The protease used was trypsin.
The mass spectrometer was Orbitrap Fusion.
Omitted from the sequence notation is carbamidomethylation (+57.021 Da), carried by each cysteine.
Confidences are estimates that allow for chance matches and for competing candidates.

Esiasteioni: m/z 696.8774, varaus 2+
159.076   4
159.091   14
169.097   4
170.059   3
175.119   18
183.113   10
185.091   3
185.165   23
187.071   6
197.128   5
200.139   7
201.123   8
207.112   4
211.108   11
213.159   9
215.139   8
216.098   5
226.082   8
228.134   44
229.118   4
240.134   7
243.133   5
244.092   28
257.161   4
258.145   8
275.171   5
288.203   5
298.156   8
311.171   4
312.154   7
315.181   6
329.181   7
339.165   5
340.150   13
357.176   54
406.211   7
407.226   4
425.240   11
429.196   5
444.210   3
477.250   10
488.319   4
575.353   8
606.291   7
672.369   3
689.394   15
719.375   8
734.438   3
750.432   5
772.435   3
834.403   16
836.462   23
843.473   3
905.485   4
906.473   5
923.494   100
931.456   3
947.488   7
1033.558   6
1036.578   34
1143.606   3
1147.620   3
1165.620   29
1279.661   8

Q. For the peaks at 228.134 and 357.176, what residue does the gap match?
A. Spacing 129.042 -> glutamate (E), residue mass 129.043.

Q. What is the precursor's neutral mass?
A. Subtract 1.00728 from the m/z and multiply the result by 2: 1391.740 Da.

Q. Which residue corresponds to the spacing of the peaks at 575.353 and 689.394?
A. They sit 114.041 apart, and that matches asparagine (N) (residue mass 114.043).

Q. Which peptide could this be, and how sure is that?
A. INEISFNSSLLR [99%]

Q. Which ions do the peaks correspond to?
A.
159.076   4 ?
159.091   14 ?
169.097   4 ?
170.059   3 ?
175.119   18 y1
183.113   10 IS-H2O internal
185.091   3 ?
185.165   23 ?
187.071   6 ?
197.128   5 ?
200.139   7 a2
201.123   8 IS internal
207.112   4 ?
211.108   11 b2-NH3
213.159   9 ?
215.139   8 EI-CO internal
216.098   5 NE-CO internal
226.082   8 NE-H2O internal
228.134   44 b2
229.118   4 ?
240.134   7 ?
243.133   5 EI internal
244.092   28 NE internal
257.161   4 ?
258.145   8 ?
275.171   5 ?
288.203   5 y2
298.156   8 ?
311.171   4 ?
312.154   7 ?
315.181   6 ?
329.181   7 a3
339.165   5 b3-H2O
340.150   13 b3-NH3
357.176   54 b3
406.211   7 ?
407.226   4 ?
425.240   11 ?
429.196   5 ?
444.210   3 NEIS internal
477.250   10 ?
488.319   4 y4
575.353   8 y5
606.291   7 ?
672.369   3 y6-NH3
689.394   15 y6
719.375   8 ?
734.438   3 ?
750.432   5 ?
772.435   3 ?
834.403   16 ?
836.462   23 y7
843.473   3 ?
905.485   4 y8-H2O
906.473   5 y8-NH3
923.494   100 y8
931.456   3 ?
947.488   7 ?
1033.558   6 ?
1036.578   34 y9
1143.606   3 ?
1147.620   3 ?
1165.620   29 y10
1279.661   8 y11
Likely co-fragmented peptide: LVWKPSTTTELDLEAMQK, charge 3, m/z 697.37; its peaks: b2 213.159 | y2 275.171 | y3 406.211 | y4 477.250 | y5 606.291 | y6 719.375 | y7 834.403 | y8 947.488 | b10 1143.606